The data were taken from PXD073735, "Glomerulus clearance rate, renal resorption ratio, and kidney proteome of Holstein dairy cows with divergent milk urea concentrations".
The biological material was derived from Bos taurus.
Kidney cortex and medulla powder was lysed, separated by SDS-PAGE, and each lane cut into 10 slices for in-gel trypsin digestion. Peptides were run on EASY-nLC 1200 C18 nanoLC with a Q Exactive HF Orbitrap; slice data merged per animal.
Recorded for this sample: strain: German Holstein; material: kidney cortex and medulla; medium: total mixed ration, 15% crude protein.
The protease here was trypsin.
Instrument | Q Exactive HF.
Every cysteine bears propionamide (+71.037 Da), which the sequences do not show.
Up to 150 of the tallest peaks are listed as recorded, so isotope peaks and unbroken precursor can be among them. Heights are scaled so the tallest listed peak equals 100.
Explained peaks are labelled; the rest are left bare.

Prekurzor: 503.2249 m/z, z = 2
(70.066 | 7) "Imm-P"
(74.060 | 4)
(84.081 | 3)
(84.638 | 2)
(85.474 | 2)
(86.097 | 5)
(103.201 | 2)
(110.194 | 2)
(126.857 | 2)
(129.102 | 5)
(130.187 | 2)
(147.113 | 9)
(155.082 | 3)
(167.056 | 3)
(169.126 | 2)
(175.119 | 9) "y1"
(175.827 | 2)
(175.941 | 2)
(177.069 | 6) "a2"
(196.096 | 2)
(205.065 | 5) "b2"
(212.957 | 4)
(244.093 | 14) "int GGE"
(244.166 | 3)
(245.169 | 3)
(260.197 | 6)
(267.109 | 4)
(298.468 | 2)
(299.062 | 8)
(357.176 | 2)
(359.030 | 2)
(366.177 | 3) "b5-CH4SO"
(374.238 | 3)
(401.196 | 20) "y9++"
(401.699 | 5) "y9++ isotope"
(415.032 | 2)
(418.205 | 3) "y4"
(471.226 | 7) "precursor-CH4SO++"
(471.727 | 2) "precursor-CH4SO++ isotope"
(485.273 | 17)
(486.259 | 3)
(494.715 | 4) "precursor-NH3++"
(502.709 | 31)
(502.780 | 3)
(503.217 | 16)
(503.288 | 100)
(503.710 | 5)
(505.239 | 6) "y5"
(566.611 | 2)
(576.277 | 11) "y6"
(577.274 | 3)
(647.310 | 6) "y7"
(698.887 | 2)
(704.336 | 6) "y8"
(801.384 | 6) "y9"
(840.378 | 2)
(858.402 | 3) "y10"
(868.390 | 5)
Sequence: M(ox)GPGAASGGER (99%)
Mods: oxidation on M1 | Formula: C38H64N14O16S | Monoisotopic mass: 1004.4345 Da | Precursor mass error: +0.7 ppm | Share of listed intensity explained: 30% | Order not shown by the fragments: G8-E10